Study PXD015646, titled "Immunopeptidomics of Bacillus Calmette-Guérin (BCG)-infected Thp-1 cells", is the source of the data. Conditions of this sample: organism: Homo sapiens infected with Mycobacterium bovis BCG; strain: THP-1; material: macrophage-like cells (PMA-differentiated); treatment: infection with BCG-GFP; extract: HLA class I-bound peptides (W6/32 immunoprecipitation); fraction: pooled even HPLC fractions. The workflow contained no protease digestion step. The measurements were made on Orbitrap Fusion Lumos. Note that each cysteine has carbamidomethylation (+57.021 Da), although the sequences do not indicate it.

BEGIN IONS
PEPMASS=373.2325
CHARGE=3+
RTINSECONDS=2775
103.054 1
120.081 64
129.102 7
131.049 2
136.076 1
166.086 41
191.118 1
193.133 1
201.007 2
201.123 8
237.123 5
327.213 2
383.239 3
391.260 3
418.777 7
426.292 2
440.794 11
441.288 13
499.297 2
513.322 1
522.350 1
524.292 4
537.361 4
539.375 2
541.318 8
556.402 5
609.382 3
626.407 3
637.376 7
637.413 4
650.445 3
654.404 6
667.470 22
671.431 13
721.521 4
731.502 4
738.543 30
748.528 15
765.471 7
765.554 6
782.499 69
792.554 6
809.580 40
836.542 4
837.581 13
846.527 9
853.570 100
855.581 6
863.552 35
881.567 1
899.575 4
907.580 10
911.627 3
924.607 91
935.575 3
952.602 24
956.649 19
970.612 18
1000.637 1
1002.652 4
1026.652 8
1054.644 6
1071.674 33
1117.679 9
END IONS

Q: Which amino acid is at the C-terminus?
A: F (phenylalanine).

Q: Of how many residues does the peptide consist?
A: Peptide length = 9 residues.

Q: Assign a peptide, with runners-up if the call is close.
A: DLRRIKVAF - almost certain

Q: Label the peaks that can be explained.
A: a7+ (853.570); a8+ (924.607); b6+ (782.499); immonium F (120.081); y1+ (166.086); b7-H2O+ (863.552); b8+ (952.602); b7++ (441.288); prec+ (1117.679); b4+ (541.318); a2+ (201.123); b5-NH3+ (637.376); b6-NH3+ (765.471); b5+ (654.404); y2+ (237.123); y8+ (1002.652); b4-NH3+ (524.292); b6-NH3++ (383.239); a5+ (626.407); b8-NH3+ (935.575); internal-LRR (426.292); internal-LRRI (539.375); a4+ (513.322); b7+ (881.567)

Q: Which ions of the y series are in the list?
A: y1, y2 and y8.

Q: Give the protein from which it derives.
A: Peroxisomal succinyl-coenzyme A thioesterase (ACOT4, Q8N9L9, Homo sapiens), residues 278 to 286.

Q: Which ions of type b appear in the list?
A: b4, b5, b6, b7 and b8.

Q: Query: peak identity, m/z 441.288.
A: The annotation at m/z 441.288 is b7++, which stands for the first 7 residues (DLRRIKV), charge 2+.